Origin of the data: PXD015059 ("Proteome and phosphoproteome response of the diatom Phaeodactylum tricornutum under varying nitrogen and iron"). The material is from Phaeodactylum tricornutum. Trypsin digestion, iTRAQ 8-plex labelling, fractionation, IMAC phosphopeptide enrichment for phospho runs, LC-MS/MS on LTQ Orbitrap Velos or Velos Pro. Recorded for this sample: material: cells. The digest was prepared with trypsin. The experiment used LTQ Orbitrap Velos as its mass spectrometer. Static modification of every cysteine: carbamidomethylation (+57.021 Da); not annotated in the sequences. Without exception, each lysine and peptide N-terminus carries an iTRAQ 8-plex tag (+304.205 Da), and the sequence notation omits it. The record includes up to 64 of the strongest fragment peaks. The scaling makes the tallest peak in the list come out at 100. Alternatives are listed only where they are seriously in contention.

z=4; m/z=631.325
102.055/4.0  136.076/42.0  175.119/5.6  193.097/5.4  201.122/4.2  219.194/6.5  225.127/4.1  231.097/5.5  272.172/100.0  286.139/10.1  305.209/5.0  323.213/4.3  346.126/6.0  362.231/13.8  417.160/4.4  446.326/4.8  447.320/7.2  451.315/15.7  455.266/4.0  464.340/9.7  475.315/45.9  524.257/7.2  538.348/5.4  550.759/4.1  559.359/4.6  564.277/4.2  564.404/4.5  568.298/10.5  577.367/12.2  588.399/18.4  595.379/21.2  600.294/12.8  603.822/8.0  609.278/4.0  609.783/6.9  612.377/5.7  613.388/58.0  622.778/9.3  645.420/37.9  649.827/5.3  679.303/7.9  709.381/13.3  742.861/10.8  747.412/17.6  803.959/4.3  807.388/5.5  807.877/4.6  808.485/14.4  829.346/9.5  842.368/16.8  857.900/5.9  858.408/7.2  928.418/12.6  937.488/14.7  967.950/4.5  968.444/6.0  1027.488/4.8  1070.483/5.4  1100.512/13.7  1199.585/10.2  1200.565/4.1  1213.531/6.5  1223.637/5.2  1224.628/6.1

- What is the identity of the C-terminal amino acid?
  That is arginine (R).

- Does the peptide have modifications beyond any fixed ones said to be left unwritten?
  No reportable modification.

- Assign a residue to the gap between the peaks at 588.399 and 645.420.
  gap=57.021; residue=glycine (G); residue mass=57.021

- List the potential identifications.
  GILGYTEDAVVSQDFVHDPR [99%]

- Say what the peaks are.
  y1+ 175.119, y2+ 272.172, y4+ 524.257, y9+ 1100.512, y9++ 550.759, y10+ 1199.585, y10++ 600.294, y11++ 649.827, y13++ 742.861, y14++ 807.388, y15++ 857.900, y17++ 967.950, b1+ 362.231, b2+ 475.315, b3+ 588.399, b4+ 645.420, b5+ 808.485, b9+ 1224.628, a2+ 447.320, internal TE 231.097, internal DAV 286.139, internal TED 346.126, internal TEDA 417.160, imm E 102.055, imm Y 136.076, y15++ 13C 858.408, y17++ 13C 968.444

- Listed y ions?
  y1, y2, y4, y9, y10, y11, y13, y14, y15 and y17.